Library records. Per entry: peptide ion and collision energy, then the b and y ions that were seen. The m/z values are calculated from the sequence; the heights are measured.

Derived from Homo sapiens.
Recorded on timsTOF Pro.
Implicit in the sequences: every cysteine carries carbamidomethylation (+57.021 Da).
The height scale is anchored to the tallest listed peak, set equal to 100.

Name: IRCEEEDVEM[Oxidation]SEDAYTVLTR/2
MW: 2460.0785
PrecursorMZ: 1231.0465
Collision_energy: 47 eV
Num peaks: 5
559.266 20 b4
817.351 73 b6
823.467 100 y7
932.378 22 b7
938.494 82 y8

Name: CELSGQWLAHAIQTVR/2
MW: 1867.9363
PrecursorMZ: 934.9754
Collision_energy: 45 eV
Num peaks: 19
290.081 49 b2
375.235 75 y3
403.165 21 b3
490.197 100 b4
503.294 54 y4
547.218 53 b5
616.378 56 y5
675.277 40 b6
687.415 76 y6
824.474 16 y7
861.356 51 b7
895.511 64 y8
974.440 35 b8
1008.595 35 y9
1045.477 28 b9
1182.536 16 b10
1194.674 44 y10
1253.573 9 b11
1466.786 15 y13

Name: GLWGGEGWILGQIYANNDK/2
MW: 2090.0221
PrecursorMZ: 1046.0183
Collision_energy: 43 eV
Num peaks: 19
357.192 50 b3
376.183 62 y3
414.214 39 b4
471.235 8 b5
490.226 16 y4
561.263 100 y5
600.278 75 b6
657.299 8 b7
724.326 82 y6
837.410 33 y7
843.378 33 b8
956.462 34 b9
965.469 38 y8
1022.490 60 y9
1069.547 36 b10
1126.568 27 b11
1135.574 44 y10
1254.627 23 b12
1367.711 36 b13

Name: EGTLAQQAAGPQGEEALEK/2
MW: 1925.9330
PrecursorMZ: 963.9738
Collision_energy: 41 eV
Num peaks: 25
276.155 58 y2
288.119 79 b3
389.239 75 y3
401.203 57 b4
460.277 10 y4
472.240 30 b5
589.319 51 y5
600.299 54 b6
718.362 48 y6
728.357 100 b7
775.383 9 y7
799.394 58 b8
870.432 61 b9
927.453 75 b10
1000.495 59 y9
1057.516 60 y10
1128.553 32 y11
1152.564 18 b12
1199.590 32 y12
1209.586 10 b13
1327.649 28 y13
1338.628 49 b14
1455.707 56 y14
1467.671 11 b15
1526.745 44 y15

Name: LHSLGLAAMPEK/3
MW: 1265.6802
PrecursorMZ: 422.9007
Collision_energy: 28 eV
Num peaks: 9
251.150 100 b2
276.155 8 y2
380.207 75 y7(2+)
504.249 44 y4
508.288 57 b5
575.286 38 y5
577.305 46 y11(2+)
621.372 54 b6
646.323 82 y6

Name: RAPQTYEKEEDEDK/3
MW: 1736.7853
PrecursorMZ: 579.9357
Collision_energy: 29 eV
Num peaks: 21
262.140 43 y2
391.182 22 y3
446.698 51 y7(2+)
453.257 80 b4
506.209 57 y4
552.278 87 b9(2+)
554.305 100 b5
616.799 54 b10(2+)
635.252 35 y5
674.312 43 b11(2+)
717.368 53 b6
738.834 56 b12(2+)
764.294 58 y6
791.349 35 y13(2+)
796.347 44 b13(2+)
846.410 22 b7
892.389 80 y7
974.505 39 b8
1021.432 10 y8
1184.495 41 y9
1285.543 16 y10

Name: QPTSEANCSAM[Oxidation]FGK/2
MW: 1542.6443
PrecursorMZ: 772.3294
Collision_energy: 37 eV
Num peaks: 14
204.134 67 y2
226.119 47 b2
351.203 95 y3
498.238 36 y4
543.241 11 b5
569.275 23 y5
614.278 47 b6
656.307 40 y6
816.338 100 y7
930.381 56 y8
1001.418 64 y9
1130.460 44 y10
1217.493 43 y11
1318.540 32 y12

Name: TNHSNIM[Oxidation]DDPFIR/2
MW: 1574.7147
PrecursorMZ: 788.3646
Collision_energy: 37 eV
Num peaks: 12
216.098 32 b2
353.157 27 b3
440.189 36 b4
532.324 100 y4
554.232 22 b5
647.351 21 y5
667.316 16 b6
814.351 16 b7
909.413 21 y7
1044.405 33 b9
1136.541 15 y9
1223.573 26 y10